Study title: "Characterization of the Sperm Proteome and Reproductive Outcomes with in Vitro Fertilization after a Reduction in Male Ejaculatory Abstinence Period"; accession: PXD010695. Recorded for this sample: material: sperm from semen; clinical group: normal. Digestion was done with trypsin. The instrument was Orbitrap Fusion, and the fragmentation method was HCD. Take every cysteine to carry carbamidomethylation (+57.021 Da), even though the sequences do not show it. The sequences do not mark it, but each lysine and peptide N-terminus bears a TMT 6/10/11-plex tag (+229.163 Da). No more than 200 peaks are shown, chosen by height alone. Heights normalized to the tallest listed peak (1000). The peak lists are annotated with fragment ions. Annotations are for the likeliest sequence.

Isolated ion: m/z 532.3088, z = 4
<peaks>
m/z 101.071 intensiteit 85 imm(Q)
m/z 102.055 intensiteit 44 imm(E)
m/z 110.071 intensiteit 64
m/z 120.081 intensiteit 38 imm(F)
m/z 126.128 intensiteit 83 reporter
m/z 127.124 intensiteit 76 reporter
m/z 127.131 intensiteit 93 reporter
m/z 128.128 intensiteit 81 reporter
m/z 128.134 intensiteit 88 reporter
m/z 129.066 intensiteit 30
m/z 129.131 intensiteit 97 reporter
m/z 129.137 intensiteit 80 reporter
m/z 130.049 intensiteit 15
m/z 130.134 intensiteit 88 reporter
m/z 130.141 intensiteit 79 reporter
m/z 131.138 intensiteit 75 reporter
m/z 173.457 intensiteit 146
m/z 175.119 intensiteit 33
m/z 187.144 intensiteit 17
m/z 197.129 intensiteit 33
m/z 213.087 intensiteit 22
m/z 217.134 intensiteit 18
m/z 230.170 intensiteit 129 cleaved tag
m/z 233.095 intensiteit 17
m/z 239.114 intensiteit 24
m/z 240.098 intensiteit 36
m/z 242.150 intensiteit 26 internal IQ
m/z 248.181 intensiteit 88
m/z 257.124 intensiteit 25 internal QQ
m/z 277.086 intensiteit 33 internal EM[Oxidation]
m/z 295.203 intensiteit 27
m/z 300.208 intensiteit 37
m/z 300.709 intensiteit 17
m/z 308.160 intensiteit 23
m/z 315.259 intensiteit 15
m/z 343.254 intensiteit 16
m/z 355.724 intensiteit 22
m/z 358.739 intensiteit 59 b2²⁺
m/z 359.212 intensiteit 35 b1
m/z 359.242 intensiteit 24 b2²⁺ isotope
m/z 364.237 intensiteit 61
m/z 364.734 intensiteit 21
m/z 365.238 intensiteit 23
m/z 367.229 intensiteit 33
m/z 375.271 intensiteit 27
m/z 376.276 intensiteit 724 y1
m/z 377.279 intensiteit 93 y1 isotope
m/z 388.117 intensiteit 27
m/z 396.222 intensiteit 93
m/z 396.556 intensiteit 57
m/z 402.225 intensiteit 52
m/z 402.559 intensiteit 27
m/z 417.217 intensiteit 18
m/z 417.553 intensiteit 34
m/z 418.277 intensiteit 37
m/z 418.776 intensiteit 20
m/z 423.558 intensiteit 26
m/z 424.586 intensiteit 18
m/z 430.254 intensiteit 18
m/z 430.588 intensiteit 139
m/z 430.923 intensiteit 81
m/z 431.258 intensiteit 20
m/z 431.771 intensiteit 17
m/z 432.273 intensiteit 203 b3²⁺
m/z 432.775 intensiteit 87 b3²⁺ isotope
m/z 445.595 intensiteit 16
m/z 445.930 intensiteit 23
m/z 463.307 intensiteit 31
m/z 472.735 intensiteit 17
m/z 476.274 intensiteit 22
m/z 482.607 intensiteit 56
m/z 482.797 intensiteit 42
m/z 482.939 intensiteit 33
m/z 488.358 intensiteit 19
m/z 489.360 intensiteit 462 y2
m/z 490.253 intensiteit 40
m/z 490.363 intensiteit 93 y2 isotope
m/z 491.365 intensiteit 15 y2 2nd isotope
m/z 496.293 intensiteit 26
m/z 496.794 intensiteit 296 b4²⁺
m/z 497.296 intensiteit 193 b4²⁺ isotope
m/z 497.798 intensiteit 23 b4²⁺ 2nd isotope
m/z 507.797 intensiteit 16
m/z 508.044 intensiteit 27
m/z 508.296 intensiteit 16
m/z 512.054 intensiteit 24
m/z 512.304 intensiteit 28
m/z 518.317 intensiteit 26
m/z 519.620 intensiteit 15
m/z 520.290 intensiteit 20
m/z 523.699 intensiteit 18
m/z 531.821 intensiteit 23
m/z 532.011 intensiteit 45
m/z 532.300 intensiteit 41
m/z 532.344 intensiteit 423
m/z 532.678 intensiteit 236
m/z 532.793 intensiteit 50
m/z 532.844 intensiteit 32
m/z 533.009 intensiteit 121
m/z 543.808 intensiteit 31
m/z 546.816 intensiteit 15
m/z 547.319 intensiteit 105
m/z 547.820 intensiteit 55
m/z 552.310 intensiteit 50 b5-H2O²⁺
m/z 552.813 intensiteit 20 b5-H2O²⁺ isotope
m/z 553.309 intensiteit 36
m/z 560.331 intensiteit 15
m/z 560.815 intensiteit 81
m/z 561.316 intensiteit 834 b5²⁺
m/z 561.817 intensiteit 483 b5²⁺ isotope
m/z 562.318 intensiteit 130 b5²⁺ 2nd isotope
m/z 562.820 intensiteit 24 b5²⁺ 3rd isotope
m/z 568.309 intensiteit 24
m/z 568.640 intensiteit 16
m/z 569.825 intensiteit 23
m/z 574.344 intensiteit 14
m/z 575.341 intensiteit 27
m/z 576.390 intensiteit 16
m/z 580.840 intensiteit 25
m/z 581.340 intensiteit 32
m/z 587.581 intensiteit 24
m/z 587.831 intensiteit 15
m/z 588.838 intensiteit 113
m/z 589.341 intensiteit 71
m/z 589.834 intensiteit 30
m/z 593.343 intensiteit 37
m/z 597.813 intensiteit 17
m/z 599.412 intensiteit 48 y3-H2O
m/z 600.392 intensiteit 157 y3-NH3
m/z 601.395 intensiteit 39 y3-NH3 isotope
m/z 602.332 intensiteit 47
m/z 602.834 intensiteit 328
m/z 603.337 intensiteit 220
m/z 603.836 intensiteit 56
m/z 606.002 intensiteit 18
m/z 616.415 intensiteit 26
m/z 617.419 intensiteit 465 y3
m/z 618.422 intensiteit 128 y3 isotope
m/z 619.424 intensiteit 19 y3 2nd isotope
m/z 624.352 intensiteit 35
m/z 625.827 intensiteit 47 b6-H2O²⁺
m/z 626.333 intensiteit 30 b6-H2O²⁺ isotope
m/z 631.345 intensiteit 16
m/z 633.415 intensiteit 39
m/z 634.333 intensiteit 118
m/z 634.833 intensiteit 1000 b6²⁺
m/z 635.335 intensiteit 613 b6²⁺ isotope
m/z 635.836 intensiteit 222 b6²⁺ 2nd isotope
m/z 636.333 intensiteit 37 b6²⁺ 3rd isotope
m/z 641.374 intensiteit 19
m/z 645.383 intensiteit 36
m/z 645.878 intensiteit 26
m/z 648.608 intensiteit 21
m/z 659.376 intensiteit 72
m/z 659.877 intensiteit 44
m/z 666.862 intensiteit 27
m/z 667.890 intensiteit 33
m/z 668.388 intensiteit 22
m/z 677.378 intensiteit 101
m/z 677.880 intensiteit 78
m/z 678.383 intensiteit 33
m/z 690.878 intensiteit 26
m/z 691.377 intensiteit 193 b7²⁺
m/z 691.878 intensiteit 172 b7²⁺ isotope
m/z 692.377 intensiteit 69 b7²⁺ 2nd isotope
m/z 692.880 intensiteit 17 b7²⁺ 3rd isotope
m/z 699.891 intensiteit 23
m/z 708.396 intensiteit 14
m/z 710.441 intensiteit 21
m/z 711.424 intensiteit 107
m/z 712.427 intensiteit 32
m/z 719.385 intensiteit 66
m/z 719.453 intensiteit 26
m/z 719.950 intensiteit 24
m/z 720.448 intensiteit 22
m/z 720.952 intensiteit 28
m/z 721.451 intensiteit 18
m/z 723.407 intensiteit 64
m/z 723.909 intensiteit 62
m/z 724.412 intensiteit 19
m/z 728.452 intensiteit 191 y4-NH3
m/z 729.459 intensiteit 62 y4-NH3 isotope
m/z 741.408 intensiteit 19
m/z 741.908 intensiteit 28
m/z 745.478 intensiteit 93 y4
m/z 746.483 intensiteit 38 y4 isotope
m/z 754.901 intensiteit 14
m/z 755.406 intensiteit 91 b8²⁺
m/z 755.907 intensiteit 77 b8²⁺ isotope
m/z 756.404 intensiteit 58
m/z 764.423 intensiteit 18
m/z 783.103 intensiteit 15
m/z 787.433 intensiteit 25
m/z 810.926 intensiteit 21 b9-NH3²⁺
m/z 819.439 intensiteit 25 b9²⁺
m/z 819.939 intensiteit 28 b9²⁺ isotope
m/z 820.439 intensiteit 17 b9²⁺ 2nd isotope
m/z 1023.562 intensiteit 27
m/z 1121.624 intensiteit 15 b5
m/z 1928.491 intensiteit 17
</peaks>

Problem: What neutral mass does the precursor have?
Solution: 2125.206 Da, the result of (m/z minus 1.00728) times 4.

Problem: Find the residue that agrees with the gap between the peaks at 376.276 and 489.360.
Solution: Subtraction gives 113.084, which matches the residue mass of leucine or isoleucine (L/I) (113.084).

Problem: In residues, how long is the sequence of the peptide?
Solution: Number of residues: 11.

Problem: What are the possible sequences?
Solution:
  EKFEEM[Oxidation]IQQIK, probability 99%
Probably co-isolated: M[Oxidation]VVPGLDGAQIPR (3+, m/z 533.30): y1 175.12, b2 476.27, b3 575.34, y6 641.37, y7 756.40, y10 1023.56